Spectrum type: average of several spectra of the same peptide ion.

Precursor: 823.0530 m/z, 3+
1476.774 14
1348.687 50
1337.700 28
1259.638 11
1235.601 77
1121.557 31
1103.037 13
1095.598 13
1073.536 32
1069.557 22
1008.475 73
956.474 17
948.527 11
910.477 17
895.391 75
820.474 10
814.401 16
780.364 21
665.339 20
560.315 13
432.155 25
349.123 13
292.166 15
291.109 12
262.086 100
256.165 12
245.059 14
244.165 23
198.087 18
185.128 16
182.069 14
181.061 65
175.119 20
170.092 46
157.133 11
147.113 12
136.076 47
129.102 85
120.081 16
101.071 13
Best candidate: NM[+15.9949]STYVDYKIN[+0.9840]LLDDNQFTR (medium); or N[+0.9840]M[+15.9949]STYVDYKINLLDDNQFTR (very low)
Protein: Outer membrane porin C (ompC, P06996)
Marked peaks for the first candidate: 101.071 [immonium Q] | 120.081 [immonium F] | 136.076 [immonium Y] | 175.119 [y1] | 198.087 [b2-CH4SO] | 245.059 [b2-NH3] | 262.086 [b2] | 432.155 [b4-H2O] | 665.339 [y5] | 780.364 [y6] | 895.391 [y7] | 1008.475 [y8] | 1121.557 [y9]

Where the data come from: Origin (species): Escherichia coli. Fragmentation by HCD.